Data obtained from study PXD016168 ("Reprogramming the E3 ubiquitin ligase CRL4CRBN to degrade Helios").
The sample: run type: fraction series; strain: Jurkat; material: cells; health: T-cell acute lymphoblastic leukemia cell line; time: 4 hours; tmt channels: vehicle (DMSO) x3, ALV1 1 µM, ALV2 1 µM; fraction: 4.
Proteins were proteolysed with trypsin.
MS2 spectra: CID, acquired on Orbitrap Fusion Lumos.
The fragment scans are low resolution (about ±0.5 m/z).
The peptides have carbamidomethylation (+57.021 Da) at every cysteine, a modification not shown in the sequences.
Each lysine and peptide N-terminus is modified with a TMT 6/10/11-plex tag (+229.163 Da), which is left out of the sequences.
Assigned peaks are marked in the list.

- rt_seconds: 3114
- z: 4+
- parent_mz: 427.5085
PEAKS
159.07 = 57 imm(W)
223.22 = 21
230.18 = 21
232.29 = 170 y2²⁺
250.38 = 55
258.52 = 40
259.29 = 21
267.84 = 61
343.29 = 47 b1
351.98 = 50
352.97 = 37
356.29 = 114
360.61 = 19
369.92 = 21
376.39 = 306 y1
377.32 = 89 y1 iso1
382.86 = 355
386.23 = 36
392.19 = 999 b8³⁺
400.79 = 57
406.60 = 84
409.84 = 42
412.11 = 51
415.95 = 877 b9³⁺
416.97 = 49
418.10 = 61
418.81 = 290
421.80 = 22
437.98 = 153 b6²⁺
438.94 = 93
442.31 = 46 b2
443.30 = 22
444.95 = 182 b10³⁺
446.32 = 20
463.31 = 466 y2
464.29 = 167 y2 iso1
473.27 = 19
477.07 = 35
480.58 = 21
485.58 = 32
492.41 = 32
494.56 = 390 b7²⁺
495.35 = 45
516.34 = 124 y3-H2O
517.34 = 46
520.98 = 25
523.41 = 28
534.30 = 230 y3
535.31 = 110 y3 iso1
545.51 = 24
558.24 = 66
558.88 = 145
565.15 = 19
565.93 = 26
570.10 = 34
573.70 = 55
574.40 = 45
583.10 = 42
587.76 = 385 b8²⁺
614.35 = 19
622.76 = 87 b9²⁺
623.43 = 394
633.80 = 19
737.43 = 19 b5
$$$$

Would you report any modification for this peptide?
No, none to report.

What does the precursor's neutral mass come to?
1706.005 Da, found by subtracting 1.00728 from the m/z and multiplying the difference by 4.

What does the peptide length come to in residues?
11 residues in total.

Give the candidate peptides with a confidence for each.
LVTGHHLWASK
Confidence: 0.99

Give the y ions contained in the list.
y1, y2 and y3.